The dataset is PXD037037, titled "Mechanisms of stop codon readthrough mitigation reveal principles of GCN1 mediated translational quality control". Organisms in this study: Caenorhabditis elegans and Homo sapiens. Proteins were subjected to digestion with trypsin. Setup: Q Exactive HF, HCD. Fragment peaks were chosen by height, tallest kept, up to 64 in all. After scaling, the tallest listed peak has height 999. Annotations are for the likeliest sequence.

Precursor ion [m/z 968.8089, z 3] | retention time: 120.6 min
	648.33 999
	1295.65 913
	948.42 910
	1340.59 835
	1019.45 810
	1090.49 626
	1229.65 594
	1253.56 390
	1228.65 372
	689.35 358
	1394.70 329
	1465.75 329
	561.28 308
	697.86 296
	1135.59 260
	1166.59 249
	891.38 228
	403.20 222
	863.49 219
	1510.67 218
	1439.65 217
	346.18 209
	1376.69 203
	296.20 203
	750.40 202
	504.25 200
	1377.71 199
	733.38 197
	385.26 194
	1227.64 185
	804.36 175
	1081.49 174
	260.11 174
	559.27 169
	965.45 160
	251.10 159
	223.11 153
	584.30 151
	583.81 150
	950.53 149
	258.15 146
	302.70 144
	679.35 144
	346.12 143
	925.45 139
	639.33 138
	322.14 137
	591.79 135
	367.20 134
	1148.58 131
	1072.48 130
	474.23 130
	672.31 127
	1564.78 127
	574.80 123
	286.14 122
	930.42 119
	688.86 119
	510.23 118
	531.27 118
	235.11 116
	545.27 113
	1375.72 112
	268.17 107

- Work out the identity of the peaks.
  int. SY-CO 223.11 | int. YA 235.11 | int. SY 251.10 | int. AVS 258.15 | b3-H2O+ 296.20 | int. SYA 322.14 | int. SEE 346.12 | y3+ 367.20 | y4+ 504.25 | y10++ 510.23 | y5+ 561.28 | b11-H2O++ 574.80 | b11++ 583.81 | b11++ isotope 584.30 | b12-H2O++ 639.33 | b12++ 648.33 | y6-NH3+ 672.31 | b13-H2O++ 688.86 | b13++ 697.86 | b14++ 733.38 | y7+ 804.36 | b8+ 863.49 | y8+ 891.38 | y9+ 948.42 | b9+ 950.53 | y10+ 1019.45 | y11-H2O+ 1072.48 | y11+ 1090.49 | b11+ 1166.59 | y12+ 1253.56 | b12+ 1295.65 | y13+ 1340.59 | b13-H2O+ 1376.69 | y14+ 1439.65 | b14+ 1465.75 | y15+ 1510.67

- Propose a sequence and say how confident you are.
  1) LTVLGHELSSEEVAVSYAAGSDQGHGYK - 99%

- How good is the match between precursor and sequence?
  The calculated m/z equals 968.8052; accordingly, the error equals +3.8 ppm.

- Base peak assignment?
  m/z 648.33 is identified as b12++, representing the first 12 residues (LTVLGHELSSEE), charge 2+.

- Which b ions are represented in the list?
  b8, b9, b11, b12, b13 and b14.

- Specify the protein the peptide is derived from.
  Isoleucine--tRNA ligase, cytoplasmic (iars-1, Q21926, Caenorhabditis elegans), residues 927 to 954.